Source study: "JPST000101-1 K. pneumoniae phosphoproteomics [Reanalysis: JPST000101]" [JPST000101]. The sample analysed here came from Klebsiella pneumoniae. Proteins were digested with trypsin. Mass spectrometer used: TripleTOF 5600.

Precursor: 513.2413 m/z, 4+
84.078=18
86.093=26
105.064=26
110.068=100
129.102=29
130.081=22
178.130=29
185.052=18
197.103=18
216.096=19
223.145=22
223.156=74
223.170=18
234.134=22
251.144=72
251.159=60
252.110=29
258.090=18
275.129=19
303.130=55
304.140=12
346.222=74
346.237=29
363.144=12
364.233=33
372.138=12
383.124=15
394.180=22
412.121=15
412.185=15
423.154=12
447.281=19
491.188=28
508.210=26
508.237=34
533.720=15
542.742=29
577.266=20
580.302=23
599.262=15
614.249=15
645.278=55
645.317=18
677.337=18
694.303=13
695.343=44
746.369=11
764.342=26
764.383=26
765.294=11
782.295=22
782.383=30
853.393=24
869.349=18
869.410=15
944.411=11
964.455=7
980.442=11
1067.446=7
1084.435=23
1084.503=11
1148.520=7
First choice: HLLTDDSAISQSHHNC[+57.0215]SK (0.99)
Modified residues: carbamidomethylation on C16; Theoretical neutral mass: 2048.9334 Da; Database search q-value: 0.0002; From protein: Histidine ammonia-lyase (hutH, A6T6L1); Organism: Klebsiella pneumoniae; Stretches of unproven order: H1-L3, T4-D5, S10-H13, C16-K18
Annotation: 223.156: a2 | 346.222: b3-H2O | 303.130: SQS internal | 645.278: y5 | 695.343: b6 | 364.233: b3 | 782.383: b7 | 129.102: y1-H2O | 542.742: y9++ | 491.188: y4-NH3 | 508.210: y4 | 853.393: b8 | 580.302: b5 | 394.180: y3 | 677.337: b6-H2O | 533.720: y9-H2O++ | 1067.446: y9-NH3